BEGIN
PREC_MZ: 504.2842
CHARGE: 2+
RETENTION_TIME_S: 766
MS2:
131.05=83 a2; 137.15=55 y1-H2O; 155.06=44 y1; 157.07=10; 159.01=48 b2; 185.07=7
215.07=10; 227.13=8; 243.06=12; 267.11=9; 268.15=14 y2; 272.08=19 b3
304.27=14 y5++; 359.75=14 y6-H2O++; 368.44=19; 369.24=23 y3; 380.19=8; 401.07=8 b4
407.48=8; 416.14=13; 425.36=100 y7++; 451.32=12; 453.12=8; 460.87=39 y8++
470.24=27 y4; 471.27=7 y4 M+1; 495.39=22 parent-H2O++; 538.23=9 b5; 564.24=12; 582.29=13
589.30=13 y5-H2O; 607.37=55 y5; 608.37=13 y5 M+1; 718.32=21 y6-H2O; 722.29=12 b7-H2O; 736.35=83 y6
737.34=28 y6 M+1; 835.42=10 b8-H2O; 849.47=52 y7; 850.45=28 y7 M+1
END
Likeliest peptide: SAIEHTTLK(+8)
Estimated probability: 0.99
PTMs: a heavy SILAC label on K9
Elemental formula: C37[13C]6H74N10[15N]2O15
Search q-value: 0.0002
Source protein: DNA-directed RNA polymerase II subunit RPB1 (RPO21, P04050)
Location: 1136-1144
Neutral mass: 1006.554 Da

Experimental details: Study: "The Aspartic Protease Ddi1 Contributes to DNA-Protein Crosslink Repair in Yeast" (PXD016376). Source species: Saccharomyces cerevisiae. The study asks whether the conserved aspartic protease Ddi1 helps repair DNA-protein crosslinks in budding yeast. Chromatin from yeast lacking WSS1 and DDI1, complemented with either wild-type DDI1 or the protease-dead ddi1-D220A and treated with hydroxyurea, was compared by SILAC proteomics. Experimental condition: material: chromatin fraction. Proteolysis: trypsin. The fragmentation method was HCD, and the measurements were made on Orbitrap Fusion. Fragment tolerance: 0.5 m/z.